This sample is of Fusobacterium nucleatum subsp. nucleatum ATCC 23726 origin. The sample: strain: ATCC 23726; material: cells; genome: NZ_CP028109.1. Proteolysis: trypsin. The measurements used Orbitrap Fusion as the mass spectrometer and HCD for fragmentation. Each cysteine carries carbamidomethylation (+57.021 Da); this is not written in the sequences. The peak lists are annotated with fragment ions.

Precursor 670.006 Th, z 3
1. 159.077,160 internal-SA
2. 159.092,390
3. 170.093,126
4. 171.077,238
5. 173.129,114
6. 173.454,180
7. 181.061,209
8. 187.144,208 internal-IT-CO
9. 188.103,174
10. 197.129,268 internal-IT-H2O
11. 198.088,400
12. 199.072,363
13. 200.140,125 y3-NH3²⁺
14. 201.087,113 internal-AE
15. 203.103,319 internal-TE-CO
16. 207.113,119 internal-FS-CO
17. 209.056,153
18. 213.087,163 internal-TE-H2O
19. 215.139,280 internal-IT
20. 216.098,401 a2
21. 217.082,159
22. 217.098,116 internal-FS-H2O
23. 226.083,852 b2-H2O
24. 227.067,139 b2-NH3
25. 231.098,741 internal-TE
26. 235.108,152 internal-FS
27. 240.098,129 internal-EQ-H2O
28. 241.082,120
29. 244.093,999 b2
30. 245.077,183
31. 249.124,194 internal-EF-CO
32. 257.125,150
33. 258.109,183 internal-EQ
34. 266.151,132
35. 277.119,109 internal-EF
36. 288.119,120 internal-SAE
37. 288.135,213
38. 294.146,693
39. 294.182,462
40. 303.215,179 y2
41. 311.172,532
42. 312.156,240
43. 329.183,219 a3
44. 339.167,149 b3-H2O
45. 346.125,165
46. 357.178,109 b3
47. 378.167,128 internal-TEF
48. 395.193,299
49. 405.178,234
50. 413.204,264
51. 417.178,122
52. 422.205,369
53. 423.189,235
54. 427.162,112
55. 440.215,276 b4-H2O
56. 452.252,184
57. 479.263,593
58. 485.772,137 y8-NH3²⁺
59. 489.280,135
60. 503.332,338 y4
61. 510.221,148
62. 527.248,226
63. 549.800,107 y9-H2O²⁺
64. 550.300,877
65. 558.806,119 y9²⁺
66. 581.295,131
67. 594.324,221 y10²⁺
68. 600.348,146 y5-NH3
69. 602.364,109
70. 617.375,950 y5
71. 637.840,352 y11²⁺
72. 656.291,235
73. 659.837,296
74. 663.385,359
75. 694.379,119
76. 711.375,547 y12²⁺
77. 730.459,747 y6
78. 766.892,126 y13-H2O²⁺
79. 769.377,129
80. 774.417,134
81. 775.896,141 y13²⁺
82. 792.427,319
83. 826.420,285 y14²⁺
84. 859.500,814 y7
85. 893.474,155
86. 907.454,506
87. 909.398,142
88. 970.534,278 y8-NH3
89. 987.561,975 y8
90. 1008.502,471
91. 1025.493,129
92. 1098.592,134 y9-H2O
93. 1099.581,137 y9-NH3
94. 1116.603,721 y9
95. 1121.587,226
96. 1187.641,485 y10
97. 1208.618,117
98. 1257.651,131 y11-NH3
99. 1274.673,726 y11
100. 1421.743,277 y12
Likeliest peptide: ENITEFSAEQEINSLRK - very high, 99%
Molecular formula: C85H138N24O32
Share of listed intensity explained: 55%
Backbone bonds with an ion: 13 of 16
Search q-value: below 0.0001
Protein's organism: Fusobacterium nucleatum
Neutral mass: 2006.996 Da